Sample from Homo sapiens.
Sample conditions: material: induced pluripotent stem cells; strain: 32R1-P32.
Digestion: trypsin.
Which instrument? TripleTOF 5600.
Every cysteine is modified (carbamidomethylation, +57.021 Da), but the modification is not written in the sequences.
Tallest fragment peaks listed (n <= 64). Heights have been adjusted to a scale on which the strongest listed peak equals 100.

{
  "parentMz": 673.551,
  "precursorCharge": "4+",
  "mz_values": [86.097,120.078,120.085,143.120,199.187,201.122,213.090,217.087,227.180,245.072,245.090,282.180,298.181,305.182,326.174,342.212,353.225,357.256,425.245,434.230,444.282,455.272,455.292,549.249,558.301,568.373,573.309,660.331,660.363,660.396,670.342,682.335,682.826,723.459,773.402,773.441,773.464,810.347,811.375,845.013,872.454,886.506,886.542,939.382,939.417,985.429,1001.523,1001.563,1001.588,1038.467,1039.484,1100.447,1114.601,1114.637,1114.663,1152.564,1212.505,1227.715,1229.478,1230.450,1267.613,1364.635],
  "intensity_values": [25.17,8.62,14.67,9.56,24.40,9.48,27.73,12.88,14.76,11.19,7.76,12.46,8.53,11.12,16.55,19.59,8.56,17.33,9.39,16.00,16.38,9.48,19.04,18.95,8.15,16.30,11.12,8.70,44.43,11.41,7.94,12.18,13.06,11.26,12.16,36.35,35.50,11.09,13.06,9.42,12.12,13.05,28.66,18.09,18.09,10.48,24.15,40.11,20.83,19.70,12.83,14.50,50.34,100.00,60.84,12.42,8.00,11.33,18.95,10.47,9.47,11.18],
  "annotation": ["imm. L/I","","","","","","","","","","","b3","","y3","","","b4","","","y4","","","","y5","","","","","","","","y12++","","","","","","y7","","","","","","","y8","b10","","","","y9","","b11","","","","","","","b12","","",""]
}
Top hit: APLATGEDDDDEVPDLVENFDEASK
Reliability: high
Molecular formula: C113H171N27O49 | Intensity explained: 17% | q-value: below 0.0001 | Protein match: Transcription factor BTF3 (BTF3, P20290) | Precursor neutral mass: 2690.175 Da